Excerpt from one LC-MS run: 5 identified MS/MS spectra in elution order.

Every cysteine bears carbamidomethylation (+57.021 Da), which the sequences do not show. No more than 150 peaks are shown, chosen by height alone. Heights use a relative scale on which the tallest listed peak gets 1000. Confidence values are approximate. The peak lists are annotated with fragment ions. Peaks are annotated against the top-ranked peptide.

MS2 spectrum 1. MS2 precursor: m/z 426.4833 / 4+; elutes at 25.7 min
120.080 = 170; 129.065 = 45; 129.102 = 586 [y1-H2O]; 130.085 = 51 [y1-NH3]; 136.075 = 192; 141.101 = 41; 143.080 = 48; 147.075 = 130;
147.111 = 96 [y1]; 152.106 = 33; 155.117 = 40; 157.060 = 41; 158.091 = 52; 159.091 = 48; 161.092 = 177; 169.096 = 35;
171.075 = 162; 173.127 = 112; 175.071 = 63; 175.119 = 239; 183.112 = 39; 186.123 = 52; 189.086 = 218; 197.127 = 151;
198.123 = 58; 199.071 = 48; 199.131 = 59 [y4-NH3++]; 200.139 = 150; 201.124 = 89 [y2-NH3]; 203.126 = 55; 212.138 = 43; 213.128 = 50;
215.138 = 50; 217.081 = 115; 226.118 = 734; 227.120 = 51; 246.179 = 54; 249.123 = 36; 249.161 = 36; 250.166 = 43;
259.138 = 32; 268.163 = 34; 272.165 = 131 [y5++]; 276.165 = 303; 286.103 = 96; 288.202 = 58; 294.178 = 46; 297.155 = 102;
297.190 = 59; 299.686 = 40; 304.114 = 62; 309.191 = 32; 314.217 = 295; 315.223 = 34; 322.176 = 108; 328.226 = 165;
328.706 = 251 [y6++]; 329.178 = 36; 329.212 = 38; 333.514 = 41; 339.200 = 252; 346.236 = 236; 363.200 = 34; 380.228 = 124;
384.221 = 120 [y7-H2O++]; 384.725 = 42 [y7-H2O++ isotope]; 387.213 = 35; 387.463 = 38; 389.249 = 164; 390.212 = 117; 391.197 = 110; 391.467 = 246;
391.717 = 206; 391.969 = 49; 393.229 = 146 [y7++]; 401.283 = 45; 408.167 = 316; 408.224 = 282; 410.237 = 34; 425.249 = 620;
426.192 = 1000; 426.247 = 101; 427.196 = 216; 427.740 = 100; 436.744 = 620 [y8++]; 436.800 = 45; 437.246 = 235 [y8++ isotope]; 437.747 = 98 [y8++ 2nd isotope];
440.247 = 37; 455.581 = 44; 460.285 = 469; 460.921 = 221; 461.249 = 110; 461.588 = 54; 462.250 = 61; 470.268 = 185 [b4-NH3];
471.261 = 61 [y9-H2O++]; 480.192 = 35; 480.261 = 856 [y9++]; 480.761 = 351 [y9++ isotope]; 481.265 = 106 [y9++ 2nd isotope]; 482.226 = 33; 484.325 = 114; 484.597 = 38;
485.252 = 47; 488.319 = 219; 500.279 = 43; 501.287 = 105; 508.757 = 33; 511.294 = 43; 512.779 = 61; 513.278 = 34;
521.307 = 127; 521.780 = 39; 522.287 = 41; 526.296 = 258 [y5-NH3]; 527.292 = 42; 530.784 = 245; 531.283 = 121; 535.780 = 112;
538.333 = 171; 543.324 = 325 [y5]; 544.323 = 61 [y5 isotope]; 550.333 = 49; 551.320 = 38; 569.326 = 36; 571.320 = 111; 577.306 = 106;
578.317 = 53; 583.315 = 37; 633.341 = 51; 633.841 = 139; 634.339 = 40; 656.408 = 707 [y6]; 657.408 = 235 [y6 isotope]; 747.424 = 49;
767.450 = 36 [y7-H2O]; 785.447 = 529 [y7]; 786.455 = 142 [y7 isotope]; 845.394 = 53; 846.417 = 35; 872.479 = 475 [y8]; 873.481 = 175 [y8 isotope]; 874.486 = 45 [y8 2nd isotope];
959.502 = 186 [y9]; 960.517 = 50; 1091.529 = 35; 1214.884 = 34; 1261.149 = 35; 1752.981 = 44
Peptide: EKTKLGSSSEIEVPAK - probable, 90%
Mass error: -6.3 ppm; Protein's organism: Homo sapiens; Measured neutral mass: 1701.904 Da

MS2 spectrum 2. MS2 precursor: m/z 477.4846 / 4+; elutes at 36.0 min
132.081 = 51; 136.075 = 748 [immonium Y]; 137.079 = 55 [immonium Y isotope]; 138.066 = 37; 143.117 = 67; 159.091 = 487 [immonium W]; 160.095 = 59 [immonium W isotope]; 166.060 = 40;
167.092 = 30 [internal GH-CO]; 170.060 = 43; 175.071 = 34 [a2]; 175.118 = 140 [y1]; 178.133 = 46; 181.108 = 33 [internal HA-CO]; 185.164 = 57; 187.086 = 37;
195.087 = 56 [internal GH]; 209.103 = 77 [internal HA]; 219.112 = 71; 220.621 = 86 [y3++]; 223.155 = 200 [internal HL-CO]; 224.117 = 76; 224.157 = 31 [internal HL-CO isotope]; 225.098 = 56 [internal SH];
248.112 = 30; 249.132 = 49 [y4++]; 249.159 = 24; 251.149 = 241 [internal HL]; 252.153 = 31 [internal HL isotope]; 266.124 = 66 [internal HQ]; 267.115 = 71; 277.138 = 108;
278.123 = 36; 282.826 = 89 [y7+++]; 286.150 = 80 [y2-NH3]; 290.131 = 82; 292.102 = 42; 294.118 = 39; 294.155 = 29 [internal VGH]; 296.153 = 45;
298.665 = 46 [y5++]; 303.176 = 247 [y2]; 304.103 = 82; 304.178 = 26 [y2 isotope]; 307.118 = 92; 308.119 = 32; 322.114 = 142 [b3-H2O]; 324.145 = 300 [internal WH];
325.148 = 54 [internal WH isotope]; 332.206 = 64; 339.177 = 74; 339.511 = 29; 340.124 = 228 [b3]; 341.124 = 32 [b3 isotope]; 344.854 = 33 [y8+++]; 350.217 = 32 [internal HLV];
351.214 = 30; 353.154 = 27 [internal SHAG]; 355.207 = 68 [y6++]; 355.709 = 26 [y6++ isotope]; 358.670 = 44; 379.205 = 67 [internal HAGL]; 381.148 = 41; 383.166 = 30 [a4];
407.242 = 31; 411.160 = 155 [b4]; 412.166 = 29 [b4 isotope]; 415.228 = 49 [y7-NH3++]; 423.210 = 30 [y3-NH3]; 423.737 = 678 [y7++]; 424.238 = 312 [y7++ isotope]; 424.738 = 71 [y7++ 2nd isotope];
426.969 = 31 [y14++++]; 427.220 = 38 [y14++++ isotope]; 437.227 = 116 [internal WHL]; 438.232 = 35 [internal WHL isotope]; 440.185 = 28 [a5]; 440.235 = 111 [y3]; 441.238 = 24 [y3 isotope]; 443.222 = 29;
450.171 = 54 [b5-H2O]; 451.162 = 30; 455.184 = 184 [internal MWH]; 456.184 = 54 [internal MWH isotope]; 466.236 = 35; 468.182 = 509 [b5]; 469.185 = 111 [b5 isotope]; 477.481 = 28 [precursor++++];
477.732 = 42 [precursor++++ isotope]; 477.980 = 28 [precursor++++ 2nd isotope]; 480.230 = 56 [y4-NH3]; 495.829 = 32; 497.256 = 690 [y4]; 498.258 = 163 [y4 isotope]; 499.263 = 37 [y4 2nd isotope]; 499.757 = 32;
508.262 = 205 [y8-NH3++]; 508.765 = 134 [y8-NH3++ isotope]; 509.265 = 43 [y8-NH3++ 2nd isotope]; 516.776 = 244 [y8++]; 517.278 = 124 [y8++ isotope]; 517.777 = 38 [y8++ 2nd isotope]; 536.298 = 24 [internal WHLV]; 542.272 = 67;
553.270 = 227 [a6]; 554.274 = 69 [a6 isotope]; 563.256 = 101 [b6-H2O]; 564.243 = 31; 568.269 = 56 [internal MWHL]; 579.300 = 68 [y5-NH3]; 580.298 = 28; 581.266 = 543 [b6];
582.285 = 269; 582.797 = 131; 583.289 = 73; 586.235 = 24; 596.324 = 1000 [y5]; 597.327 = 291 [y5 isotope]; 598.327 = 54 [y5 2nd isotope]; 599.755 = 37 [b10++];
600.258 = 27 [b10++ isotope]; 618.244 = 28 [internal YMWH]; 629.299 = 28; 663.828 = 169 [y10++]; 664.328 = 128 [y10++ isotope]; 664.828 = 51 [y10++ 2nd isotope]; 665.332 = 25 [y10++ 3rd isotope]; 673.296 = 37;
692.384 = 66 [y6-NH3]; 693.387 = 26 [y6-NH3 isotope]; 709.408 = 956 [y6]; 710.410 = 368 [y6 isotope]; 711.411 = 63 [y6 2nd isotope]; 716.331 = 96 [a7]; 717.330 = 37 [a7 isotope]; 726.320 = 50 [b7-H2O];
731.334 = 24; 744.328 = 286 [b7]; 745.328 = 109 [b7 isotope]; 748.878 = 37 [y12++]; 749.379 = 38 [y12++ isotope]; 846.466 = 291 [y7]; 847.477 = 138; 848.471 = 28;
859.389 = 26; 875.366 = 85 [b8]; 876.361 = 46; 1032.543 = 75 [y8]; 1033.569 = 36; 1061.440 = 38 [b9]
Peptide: DSHAGLYMWHLVGHQR - confident, 99%
Mass error: +1.9 ppm; Protein's organism: Homo sapiens; Measured neutral mass: 1905.909 Da

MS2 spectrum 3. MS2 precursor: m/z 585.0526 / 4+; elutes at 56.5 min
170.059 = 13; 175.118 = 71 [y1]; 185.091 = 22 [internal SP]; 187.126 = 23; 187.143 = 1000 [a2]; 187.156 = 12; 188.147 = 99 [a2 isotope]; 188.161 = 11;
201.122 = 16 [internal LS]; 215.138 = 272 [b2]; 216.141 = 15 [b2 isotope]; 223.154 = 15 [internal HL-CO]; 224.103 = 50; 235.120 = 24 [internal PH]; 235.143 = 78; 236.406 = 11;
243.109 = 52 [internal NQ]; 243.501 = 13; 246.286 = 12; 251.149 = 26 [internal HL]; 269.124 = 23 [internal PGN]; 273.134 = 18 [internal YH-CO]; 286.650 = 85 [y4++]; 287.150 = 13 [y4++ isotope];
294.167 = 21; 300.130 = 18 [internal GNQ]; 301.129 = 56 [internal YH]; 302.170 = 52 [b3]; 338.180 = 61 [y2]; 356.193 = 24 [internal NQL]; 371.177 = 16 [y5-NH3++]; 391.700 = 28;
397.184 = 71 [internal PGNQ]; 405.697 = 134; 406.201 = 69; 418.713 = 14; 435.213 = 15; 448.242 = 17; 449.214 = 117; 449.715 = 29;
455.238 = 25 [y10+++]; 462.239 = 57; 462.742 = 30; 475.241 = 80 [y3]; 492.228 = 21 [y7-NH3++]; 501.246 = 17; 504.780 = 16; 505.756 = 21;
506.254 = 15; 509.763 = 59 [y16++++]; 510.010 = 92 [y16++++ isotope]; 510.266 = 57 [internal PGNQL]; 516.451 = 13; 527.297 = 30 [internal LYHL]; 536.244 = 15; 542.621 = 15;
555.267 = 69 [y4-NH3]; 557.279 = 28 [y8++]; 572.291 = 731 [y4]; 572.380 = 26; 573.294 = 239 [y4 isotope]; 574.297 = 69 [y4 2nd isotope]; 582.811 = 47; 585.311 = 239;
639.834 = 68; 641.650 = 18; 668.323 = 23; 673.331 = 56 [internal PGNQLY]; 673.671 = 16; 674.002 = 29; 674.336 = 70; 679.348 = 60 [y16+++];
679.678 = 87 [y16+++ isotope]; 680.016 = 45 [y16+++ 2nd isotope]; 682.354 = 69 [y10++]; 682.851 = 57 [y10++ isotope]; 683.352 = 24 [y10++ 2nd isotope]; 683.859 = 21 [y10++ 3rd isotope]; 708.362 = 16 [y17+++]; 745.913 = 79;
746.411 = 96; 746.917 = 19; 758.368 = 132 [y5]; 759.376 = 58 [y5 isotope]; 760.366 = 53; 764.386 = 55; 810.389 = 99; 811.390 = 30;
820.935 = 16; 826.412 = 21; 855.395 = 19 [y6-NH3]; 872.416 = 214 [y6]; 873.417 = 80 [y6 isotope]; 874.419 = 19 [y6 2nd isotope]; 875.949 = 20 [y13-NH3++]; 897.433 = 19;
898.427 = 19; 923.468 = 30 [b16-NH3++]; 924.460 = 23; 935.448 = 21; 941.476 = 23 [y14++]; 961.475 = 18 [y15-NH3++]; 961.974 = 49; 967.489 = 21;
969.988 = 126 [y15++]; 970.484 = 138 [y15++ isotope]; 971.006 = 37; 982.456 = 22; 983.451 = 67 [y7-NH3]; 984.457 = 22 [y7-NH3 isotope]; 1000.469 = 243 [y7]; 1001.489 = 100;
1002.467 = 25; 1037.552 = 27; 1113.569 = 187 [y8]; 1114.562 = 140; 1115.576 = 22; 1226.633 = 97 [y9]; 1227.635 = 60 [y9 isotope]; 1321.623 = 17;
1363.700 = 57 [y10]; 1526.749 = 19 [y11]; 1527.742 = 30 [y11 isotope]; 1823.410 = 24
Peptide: TLSPGNQLYHLIQNWPHYR - confident, 99%
Mass error: -0.1 ppm; Protein's organism: Homo sapiens; Measured neutral mass: 2336.181 Da

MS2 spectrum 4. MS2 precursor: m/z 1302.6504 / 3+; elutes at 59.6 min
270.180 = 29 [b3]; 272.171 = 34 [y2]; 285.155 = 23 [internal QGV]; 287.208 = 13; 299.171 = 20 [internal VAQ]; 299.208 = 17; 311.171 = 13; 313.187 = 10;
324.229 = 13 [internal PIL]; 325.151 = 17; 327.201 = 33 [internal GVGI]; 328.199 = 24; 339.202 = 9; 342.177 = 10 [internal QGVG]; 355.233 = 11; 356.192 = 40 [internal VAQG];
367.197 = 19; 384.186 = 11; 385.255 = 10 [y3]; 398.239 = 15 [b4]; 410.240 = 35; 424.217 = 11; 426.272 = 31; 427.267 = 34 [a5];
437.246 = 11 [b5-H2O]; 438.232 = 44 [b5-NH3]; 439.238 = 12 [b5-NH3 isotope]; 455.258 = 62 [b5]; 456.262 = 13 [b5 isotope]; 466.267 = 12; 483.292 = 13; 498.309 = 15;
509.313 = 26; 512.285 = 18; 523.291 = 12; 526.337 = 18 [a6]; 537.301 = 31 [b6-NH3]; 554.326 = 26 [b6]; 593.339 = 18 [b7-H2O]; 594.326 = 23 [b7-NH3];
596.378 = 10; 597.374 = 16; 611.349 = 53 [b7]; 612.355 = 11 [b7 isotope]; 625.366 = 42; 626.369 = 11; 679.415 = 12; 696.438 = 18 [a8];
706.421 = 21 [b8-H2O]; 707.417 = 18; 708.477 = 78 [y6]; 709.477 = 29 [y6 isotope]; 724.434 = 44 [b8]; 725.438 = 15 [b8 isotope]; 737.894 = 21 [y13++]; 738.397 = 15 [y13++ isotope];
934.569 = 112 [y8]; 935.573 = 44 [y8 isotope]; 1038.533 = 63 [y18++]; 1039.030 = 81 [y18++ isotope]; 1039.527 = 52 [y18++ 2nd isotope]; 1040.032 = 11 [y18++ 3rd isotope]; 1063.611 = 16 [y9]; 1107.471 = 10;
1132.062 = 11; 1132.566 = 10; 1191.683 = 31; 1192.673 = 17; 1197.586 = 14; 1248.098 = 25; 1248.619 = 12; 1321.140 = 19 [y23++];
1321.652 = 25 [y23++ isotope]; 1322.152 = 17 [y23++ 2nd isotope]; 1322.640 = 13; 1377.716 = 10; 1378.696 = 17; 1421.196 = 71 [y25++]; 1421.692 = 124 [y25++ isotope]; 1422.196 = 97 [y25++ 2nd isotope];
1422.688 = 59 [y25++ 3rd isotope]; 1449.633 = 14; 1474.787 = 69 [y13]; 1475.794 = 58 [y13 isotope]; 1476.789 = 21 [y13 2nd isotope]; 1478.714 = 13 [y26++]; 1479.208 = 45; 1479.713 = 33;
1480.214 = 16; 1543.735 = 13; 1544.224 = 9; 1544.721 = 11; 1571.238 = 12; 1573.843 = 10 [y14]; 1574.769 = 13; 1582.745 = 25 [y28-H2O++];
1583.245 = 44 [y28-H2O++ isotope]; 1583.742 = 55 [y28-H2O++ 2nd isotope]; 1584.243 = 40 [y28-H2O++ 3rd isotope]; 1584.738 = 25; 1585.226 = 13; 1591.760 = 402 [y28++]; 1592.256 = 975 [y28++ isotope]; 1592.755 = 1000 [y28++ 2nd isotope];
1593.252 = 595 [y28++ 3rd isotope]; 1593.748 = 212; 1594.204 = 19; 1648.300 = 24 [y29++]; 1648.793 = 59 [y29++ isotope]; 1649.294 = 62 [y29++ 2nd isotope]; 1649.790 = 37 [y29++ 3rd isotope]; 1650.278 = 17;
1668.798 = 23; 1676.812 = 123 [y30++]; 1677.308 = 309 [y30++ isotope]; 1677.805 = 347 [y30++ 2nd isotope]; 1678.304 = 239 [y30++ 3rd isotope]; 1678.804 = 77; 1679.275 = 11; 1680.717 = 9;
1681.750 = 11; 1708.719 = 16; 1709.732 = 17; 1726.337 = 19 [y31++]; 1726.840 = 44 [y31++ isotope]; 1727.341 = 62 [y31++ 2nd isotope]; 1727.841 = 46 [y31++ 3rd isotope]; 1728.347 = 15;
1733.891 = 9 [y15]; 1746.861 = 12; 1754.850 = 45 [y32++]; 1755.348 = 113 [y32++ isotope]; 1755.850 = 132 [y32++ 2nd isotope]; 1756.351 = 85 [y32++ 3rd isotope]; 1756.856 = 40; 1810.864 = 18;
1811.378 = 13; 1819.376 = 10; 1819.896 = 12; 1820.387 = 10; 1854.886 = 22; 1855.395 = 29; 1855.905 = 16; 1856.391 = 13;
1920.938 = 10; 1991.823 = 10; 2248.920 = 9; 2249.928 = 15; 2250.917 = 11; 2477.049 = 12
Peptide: VVAQGVGIPEDSIFTMADRGECVPGEQEPEPILIPR - confident, 99%
Mass error: -1.2 ppm; Protein's organism: Homo sapiens; Measured neutral mass: 3904.929 Da

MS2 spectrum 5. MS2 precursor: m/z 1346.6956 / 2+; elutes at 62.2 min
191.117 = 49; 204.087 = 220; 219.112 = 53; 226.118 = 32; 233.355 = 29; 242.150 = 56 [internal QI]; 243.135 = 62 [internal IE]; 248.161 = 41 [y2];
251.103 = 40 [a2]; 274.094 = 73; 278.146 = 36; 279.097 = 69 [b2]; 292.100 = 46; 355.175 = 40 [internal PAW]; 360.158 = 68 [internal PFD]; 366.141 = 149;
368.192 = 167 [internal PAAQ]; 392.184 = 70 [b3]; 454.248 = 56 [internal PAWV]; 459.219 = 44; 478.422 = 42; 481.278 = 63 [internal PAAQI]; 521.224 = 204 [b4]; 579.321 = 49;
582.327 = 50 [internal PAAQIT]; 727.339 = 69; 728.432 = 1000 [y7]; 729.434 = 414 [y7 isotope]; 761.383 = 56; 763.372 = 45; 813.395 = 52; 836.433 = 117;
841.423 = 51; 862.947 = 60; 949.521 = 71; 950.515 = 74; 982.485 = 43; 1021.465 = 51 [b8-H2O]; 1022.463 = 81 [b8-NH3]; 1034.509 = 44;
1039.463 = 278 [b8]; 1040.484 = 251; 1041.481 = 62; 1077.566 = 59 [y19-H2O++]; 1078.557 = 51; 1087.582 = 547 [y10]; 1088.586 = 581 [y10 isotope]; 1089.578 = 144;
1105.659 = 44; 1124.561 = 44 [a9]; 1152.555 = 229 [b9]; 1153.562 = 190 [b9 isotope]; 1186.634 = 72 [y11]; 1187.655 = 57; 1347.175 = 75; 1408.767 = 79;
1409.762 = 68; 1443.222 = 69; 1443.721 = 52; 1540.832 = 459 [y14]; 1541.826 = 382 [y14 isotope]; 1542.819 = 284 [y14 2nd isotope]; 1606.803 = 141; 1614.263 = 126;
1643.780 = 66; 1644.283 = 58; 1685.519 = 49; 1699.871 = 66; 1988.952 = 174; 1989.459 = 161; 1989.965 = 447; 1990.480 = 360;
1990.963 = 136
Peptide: DYIEFNKEIPAWVPFDPAAQITK - probable, 90%
Mass error: +6.8 ppm; Protein's organism: Homo sapiens; Measured neutral mass: 2691.377 Da

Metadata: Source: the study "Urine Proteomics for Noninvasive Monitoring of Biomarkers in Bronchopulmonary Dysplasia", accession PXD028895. The sample derives from Homo sapiens. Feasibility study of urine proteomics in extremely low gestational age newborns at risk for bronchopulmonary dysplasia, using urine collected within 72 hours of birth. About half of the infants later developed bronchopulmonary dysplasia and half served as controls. Protease: trypsin. For these measurements the instrument was Q Exactive and fragmentation was done by HCD.